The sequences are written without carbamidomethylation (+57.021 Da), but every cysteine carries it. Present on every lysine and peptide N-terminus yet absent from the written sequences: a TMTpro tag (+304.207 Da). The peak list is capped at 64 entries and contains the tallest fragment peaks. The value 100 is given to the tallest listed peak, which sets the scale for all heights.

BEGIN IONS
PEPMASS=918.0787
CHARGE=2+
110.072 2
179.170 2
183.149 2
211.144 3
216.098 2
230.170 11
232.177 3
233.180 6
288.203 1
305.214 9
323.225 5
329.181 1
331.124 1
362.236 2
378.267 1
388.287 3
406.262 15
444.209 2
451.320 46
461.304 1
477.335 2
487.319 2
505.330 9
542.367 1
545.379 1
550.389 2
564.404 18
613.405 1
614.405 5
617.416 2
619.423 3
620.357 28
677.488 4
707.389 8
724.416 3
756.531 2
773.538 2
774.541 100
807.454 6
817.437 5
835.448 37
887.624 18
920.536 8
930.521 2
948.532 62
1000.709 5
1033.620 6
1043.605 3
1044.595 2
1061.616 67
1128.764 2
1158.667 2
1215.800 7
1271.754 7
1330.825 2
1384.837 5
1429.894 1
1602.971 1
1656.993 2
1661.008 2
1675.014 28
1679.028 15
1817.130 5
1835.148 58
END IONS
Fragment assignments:
451.320	y1
564.404	y2
677.488	y3
774.541	y4
887.624	y5
1000.709	y6
1128.764	y7
1215.800	y8
1330.825	y9
1429.894	y10
406.262	b1
505.330	b2
620.357	b3
707.389	b4
835.448	b5
948.532	b6
1061.616	b7
1158.667	b8
1271.754	b9
1384.837	b10
756.531	y4-H2O
487.319	b2-H2O
817.437	b5-H2O
930.521	b6-H2O
1043.605	b7-H2O
1044.595	b7-NH3
378.267	a1
477.335	a2
807.454	a5
920.536	a6
1033.620	a7
1835.148	prec
183.149	LP-CO internal
211.144	LP internal
216.098	SQ internal
329.181	SQL internal
331.124	DSQ internal
444.209	DSQL internal
305.214	intact tag
Best hit: TVDSQLLPLIK
Certainty: secure, 99%
Modified residues: only the fixed ones | Molecular formula: C72[13C]14H149N15[15N]4O23 | Error: +0.2 ppm | Share of listed intensity explained: 84% | Bonds covered: 10 of 10 | Source protein: Large ribosomal subunit protein eL6 (RPL6, A0A9F2WCZ2) | Species: Python bivittatus | Neutral mass: 1834.143 Da | Residues the ladder does not order: none

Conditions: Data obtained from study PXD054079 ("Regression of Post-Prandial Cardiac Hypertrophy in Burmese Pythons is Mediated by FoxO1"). The sample was taken from Python bivittatus. Conditions of this sample: material: heart ventricle tissue; mixed: pooled feeding timepoints (TMT multiplex). The digest was prepared with trypsin. Instrument = Q Exactive HF-X. The peak lists were processed by MaxQuant, which moves fragments of known charge to their 1+ m/z.